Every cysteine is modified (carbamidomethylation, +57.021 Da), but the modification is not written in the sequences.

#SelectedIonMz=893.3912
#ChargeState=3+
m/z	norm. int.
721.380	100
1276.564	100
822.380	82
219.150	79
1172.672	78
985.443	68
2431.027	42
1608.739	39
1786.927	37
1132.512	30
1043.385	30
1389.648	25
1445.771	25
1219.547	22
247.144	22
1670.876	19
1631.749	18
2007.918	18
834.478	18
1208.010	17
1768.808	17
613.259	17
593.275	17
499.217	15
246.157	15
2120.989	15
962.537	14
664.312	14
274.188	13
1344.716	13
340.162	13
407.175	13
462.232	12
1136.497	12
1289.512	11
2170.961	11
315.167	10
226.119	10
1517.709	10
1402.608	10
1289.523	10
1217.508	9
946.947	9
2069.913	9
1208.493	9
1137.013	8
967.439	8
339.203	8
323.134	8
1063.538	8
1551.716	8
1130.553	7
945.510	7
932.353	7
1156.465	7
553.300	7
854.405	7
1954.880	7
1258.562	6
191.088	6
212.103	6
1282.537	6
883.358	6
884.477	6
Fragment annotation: y2 +AR 246.157 | y4 +SE 462.232 | y5 +M 593.275 | y6 +A 664.312 | y8 +TG 822.380 | y9 +Y 985.443 | y10 +F 1132.512 | y11 +S 1219.547 | y12 +G 1276.564 | y13 +I 1389.648 | y14 +Q 1517.709 | y15 +N 1631.749 | y16 +H 1768.808 | y18 +AD 1954.880 | y19 +D 2069.913 | y20 +T 2170.961 | y21^2 +T 1136.497 | b2 +FV 247.144 | b3 +C 407.175 | b11 1289.523 | b12 +I 1402.608 | y9-H2O 967.439 | y12-H2O 1258.562 | b22-H2O^2 1208.010 | b22-NH3^2 1208.493 | a2 219.150 | int(SFYT) 499.217
Proposed sequence: FVCTTDADHNQIGSFYTGAMSEAR, almost certain
Calculated mass: 2677.1537 Da
Share of listed intensity explained: 50%
Source protein: Adenosine kinase (adoK, A0ABY3Z800)
Location: 102-125
Protein's organism: Streptomyces rimosus
Precursor neutral mass: 2677.152 Da
Order not fixed by the main ion series: F1-V2, A7-D8, T17-G18, S21-E22, A23-R24

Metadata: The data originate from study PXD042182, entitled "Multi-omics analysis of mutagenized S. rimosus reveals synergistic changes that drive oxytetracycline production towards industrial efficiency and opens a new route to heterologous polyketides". The sample is from Streptomyces rimosus subsp. rimosus. Sample conditions: material: cells. Proteins were subjected to digestion with trypsin. Instrument: Q Exactive HF. Processing: isotope clusters collapsed and converted to charge 1; other peaks left as measured.